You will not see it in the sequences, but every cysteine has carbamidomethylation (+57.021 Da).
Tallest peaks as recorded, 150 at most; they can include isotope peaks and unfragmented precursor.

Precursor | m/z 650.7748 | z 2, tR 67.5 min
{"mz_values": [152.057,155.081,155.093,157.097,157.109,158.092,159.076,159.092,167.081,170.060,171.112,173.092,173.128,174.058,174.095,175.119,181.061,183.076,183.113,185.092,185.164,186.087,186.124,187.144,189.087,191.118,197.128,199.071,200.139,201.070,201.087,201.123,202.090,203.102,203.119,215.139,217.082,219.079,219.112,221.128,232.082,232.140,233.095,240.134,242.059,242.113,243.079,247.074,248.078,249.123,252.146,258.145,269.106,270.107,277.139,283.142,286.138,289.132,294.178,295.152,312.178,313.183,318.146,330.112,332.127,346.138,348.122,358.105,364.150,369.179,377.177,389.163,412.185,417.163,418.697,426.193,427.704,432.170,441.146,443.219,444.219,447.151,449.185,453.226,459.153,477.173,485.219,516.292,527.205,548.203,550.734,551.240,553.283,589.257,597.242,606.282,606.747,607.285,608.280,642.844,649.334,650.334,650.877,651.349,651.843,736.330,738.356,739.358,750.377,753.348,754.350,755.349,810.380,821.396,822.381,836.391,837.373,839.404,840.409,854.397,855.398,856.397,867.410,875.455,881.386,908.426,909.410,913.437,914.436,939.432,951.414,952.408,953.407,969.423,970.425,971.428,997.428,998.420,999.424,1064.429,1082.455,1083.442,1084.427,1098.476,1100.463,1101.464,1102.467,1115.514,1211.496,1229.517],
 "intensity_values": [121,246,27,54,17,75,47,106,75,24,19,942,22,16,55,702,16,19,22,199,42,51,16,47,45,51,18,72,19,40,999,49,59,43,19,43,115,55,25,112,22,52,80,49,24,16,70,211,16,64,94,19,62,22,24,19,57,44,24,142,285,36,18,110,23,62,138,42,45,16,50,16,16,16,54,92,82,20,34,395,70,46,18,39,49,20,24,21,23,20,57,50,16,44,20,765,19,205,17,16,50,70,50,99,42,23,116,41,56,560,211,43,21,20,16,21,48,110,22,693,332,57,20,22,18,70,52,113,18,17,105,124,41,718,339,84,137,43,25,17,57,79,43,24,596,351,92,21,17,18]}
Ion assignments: b2 at 201.087 | a2 at 173.092 | y4 at 606.282 | y7 at 969.423 | y1 at 175.119 | y6 at 854.397 | y8 at 1100.463 | y5 at 753.348 | y3 at 443.219 | y8 isotope at 1101.464 | y7 isotope at 970.425 | y6 isotope at 855.398 | y2 at 312.178 | y5 isotope at 754.350 | internal-MD at 247.074 | y4 isotope at 607.285 | y2-NH3 at 295.152 | internal-MDT at 348.122 | internal-DT at 217.082 | internal-TF-CO at 221.128 | internal-MDT-H2O at 330.112 | y7-H2O at 951.414 | y8 2nd isotope at 1102.467 | y3-NH3 at 426.193 | y7 2nd isotope at 971.428 | y6 2+ at 427.704 | y8-NH3 at 1083.442 | y1-NH3 at 158.092 | internal-DT-H2O at 199.071 | y3 isotope at 444.219 | internal-TF at 249.123 | internal-DTF-H2O at 346.138 | internal-MH at 269.106 | b2 isotope at 202.090 | y6 2nd isotope at 856.397 | y8-H2O at 1082.455 | y8 2+ at 550.734 | a2 isotope at 174.095 | internal-MD-CO at 219.079 | y6-H2O 2+ at 418.697 | y5 2+ at 377.177 | y8 2+ isotope at 551.240 | y6-NH3 at 837.373 | b4 at 447.151 | internal-DTF at 364.150 | internal-DT-CO at 189.087 | y4-NH3 at 589.257 | y5 2nd isotope at 755.349 | y2 isotope at 313.183 | y7 2+ at 485.219 | y5-NH3 at 736.330 | b3 at 332.127 | internal-MH isotope at 270.107 | y6-H2O at 836.391 | internal-YMH at 432.170 | b5 at 548.203 | b2-H2O at 183.076 | y9-NH3 2+ at 606.747 | y9 at 1229.517 | y9-H2O at 1211.496 | y1-H2O at 157.109 | internal-MD isotope at 248.078 | internal-TFY at 412.185
Putative peptide: AEMDTFYMHR
ID confidence: confident, 99%
Molecular formula: C56H81N15O17S2; Precursor error: -2.0 ppm; Backbone bonds with an ion: 9 of 9; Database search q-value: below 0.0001; Source protein: Phenylalanine--tRNA ligase alpha subunit (pheS, Q5LMG9); Residues: 150-159; Organism: Ruegeria pomeroyi; Order not fixed by the main ion series: none

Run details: The study's record names Alteromonas macleodii and Ruegeria pomeroyi DSS-3. Recorded for this sample: strain: DSS-3; material: cells; medium: glucose + acetate. Digestion of the proteins employed trypsin. Tandem mass spectra were obtained on Orbitrap Fusion.